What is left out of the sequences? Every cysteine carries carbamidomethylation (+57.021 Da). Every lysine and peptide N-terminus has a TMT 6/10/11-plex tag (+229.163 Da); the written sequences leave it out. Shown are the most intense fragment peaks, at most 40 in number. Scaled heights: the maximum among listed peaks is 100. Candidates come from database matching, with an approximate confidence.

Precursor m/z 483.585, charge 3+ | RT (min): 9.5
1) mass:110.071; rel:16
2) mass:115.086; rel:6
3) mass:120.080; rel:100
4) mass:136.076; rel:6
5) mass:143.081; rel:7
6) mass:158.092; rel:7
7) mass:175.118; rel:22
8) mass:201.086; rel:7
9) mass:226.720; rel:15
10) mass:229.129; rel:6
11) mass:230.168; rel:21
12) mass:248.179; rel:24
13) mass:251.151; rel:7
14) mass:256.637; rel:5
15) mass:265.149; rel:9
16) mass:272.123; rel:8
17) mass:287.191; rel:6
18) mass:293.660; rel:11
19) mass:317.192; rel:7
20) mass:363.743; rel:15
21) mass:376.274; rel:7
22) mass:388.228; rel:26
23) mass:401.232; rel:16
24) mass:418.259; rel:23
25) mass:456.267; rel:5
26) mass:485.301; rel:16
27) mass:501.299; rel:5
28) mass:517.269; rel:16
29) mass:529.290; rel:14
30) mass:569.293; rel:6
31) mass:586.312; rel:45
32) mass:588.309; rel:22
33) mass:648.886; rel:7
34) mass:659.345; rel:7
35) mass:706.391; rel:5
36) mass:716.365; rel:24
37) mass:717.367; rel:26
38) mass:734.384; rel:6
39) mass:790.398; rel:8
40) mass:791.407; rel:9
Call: GNQGFGAAEAAAR [99%]
Mods: only the fixed ones | Molecular formula: C58[13C]4H98N19[15N]O20 | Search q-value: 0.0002 | Order not fixed by the main ion series: none
Assigned peaks: 175.118 y1, 317.192 y3, 388.228 y4, 517.269 y5, 588.309 y6, 659.345 y7, 716.365 y8, 287.191 b1, 401.232 b2, 529.290 b3, 586.312 b4, 790.398 b6, 158.092 y1-NH3, 229.129 y2-NH3, 501.299 a3, 115.086 internal-AA-CO, 143.081 internal-AA, 201.086 internal-AE, 272.123 internal-AAE, 120.080 imm(F), 230.168 tag ion

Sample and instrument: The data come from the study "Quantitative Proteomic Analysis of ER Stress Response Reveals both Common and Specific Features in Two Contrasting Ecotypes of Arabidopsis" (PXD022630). The biological source of the sample is Arabidopsis thaliana. The sample: material: whole seedlings. Proteins were proteolysed with trypsin. Instrument used: Q Exactive. Fragmentation used: HCD.